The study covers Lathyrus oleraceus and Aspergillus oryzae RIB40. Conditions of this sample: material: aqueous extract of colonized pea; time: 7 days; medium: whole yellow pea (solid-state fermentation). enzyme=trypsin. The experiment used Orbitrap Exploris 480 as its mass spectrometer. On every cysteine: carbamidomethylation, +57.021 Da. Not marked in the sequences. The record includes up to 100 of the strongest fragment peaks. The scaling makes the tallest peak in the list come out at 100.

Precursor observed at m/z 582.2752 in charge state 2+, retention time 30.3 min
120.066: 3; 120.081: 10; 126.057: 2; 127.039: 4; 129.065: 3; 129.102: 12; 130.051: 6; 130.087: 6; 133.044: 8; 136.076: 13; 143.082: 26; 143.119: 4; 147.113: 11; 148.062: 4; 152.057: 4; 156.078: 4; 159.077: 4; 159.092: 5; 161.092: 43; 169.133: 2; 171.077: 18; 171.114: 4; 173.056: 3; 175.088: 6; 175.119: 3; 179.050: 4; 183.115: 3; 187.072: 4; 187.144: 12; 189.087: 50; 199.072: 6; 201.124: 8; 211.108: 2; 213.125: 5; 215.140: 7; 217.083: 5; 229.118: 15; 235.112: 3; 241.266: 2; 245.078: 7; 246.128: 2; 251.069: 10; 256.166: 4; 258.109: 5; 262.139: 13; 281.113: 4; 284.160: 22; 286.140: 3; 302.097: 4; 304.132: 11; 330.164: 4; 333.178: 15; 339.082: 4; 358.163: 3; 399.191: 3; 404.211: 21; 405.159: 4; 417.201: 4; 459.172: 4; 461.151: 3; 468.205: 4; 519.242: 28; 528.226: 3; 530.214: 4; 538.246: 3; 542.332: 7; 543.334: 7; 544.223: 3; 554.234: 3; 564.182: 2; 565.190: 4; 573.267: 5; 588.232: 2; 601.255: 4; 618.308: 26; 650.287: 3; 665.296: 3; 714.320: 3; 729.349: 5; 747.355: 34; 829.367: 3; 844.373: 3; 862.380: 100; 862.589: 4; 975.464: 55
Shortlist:
#1 STLDEVDAADK 99%
Precursor mass error: +0.4 ppm
Explained intensity: 73%
Bonds covered: 9 of 10
Precursor neutral mass: 1162.536 Da
Order not shown by the fragments: S1-T2
Peak identities: 129.10 y1-H2O | 130.09 y1-NH3 | 143.08 int AA | 147.11 y1 | 159.08 int DA-CO | 161.09 a2 | 171.08 b2-H2O | 187.07 int DA | 187.14 int TL-CO | 189.09 b2 | 201.12 int LD-CO | 215.14 int TL | 217.08 int DE-CO | 229.12 int LD | 245.08 int DE | 258.11 int DAA | 262.14 y2 | 284.16 b3-H2O | 286.14 int VDA | 330.16 int TLD | 333.18 y3 | 358.16 int LDE | 399.19 b4-H2O | 404.21 y4 | 417.20 b4 | 459.17 int DEVD | 519.24 y5 | 528.23 b5-H2O | 573.27 parent-H2O^2+ | 618.31 y6 | 729.35 y7-H2O | 747.36 y7 | 844.37 y8-H2O | 862.38 y8 | 975.46 y9